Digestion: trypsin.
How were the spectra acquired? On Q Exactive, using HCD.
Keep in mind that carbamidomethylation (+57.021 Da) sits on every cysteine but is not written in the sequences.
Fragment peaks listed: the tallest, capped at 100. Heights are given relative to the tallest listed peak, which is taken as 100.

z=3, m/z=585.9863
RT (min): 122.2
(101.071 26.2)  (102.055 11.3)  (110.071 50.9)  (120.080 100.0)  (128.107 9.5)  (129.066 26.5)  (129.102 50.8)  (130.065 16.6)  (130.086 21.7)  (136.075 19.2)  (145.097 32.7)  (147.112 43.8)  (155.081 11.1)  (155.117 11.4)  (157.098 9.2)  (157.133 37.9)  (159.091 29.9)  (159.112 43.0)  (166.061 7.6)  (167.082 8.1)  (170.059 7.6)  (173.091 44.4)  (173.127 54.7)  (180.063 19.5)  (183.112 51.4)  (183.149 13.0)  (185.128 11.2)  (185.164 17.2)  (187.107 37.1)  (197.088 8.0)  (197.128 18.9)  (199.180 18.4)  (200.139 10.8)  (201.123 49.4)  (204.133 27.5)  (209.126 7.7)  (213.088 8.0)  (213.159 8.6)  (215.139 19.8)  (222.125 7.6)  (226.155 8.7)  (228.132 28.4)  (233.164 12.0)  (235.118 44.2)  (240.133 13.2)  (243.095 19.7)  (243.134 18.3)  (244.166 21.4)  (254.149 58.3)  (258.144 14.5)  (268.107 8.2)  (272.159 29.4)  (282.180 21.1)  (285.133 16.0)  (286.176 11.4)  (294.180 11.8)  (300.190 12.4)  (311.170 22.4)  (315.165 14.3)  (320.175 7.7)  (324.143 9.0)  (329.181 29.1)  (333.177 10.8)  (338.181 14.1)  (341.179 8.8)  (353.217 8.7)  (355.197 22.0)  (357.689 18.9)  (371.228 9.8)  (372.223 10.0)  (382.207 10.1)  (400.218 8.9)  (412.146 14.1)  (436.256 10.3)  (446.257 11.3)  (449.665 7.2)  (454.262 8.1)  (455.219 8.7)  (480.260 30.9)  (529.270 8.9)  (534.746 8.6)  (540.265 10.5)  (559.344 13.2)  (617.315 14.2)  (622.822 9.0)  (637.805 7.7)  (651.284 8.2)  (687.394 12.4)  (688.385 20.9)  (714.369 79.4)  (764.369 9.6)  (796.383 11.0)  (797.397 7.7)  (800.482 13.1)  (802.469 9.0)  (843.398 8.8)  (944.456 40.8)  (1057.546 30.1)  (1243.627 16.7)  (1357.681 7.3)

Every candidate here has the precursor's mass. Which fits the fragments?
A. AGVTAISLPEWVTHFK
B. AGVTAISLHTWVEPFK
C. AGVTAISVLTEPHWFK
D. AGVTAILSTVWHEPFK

C - AGVTAISVLTEPHWFK. Matches among the b and y ions: 7 for A, 7 for B, 14 for C and 7 for D.

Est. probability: 0.99
Peaks accounted for:
- 147.112: y1 +K
- 294.180: y2 +F
- 480.260: y3 +W
- 617.315: y4 +H
- 714.369: y5 +P
- 357.689: y5++
- 944.456: y7 +TE
- 1057.546: y8 +L
- 529.270: y8++
- 1243.627: y10 +SV
- 129.066: b2 +AG
- 228.132: b3 +V
- 329.181: b4 +T
- 400.218: b5 +A
- 129.102: y1-H2O
- 130.086: y1-NH3
- 311.170: b4-H2O
- 382.207: b5-H2O
- 101.071: a2
- 200.139: a3
- 372.223: a5
- 240.133: internal-GVT-H2O
- 254.149: internal-VTA-H2O
- 258.144: internal-GVT
- 272.159: internal-VTA
- 282.180: internal-ISV-H2O
- 286.176: internal-TAI
- 300.190: internal-ISV
- 371.228: internal-AISV
- 102.055: imm E
- 110.071: imm H
- 120.080: imm F
- 159.091: imm W